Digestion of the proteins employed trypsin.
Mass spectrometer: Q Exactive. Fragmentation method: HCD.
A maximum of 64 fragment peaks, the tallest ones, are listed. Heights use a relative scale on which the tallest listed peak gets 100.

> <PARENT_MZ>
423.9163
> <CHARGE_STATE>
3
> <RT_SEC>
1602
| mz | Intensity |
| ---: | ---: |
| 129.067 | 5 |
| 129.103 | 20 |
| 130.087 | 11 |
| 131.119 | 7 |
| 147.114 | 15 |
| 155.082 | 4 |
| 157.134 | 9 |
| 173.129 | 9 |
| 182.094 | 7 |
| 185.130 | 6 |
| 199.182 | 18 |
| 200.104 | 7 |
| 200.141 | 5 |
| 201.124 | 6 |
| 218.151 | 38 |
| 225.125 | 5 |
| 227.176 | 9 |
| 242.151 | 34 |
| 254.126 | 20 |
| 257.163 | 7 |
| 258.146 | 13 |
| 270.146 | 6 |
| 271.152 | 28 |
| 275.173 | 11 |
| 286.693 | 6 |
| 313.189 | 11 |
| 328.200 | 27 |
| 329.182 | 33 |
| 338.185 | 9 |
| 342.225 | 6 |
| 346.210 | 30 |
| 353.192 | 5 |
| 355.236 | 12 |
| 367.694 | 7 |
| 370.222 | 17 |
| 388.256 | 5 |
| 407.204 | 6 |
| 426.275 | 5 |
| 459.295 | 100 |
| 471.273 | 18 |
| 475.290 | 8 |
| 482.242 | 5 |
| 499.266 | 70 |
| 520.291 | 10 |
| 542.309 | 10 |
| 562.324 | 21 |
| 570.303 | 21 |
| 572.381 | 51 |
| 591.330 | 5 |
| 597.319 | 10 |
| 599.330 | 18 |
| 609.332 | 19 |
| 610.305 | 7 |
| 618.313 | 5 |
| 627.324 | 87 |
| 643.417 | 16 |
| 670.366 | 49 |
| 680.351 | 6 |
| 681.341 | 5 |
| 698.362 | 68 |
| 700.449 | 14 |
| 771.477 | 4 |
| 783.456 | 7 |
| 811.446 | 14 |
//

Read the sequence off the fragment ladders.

The neutral mass of the precursor (m/z 423.9163, 3+) is 1268.727 Da.

y ladder, read from the C-terminal end, beginning with water plus a proton (19.018):
y1 147.114: +128.096 = K
y2 218.151: +71.037 = A
y3 346.210: +128.059 = Q
y4 459.295: +113.085 = L/I
y5 572.381: +113.086 = L/I
y6 643.417: +71.036 = A
y ion 771.477: +128.060 = a gap consistent with Q, or A + G
Whole peptide (MH+) minus the last y ion: 498.26 = a stretch that the mass alone does not identify

Series: b; read from: N-terminus; start: a proton (1.007):
b2 271.152: +270.145 = a gap consistent with N + R
b3 370.222: +99.070 = V
b4 499.266: +129.044 = E
b5 570.303: +71.037 = A
b6 627.324: +57.021 = G
b7 698.362: +71.038 = A
b8 811.446: +113.084 = L/I

Sequence with mass gaps: <gap 270.145>VEAGALLQAK. Read L as L or I.

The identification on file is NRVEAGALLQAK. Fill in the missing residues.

270.145: NR, 270.144 by calculation
Total: 1268.720 Da calculated, 1268.727 Da from the precursor.

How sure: near certain, 99%
Peak annotations: 129.067 -> int(AG), 129.103 -> y1-H2O, 130.087 -> y1-NH3, 147.114 -> y1, 157.134 -> int(AL-CO), 185.130 -> int(AL), 199.182 -> int(LL-CO), 200.104 -> int(QA), 200.141 -> y2-H2O, 201.124 -> y2-NH3, 218.151 -> y2, 227.176 -> int(LL), 242.151 -> int(LQ), 254.126 -> b2-NH3, 271.152 -> b2, 286.693 -> y5 2+, 313.189 -> int(LQA), 328.200 -> y3-H2O, 329.182 -> y3-NH3, 342.225 -> a3, 346.210 -> y3, 353.192 -> b3-NH3, 355.236 -> int(LLQ), 370.222 -> b3, 426.275 -> int(ALLQ), 459.295 -> y4, 471.273 -> a4, 482.242 -> b4-NH3, 499.266 -> b4, 542.309 -> a5, 562.324 -> b11 2+, 570.303 -> b5, 572.381 -> y5, 599.330 -> a6, 627.324 -> b6, 643.417 -> y6, 670.366 -> a7, 680.351 -> b7-H2O, 681.341 -> b7-NH3, 698.362 -> b7, 771.477 -> y8, 783.456 -> a8, 811.446 -> b8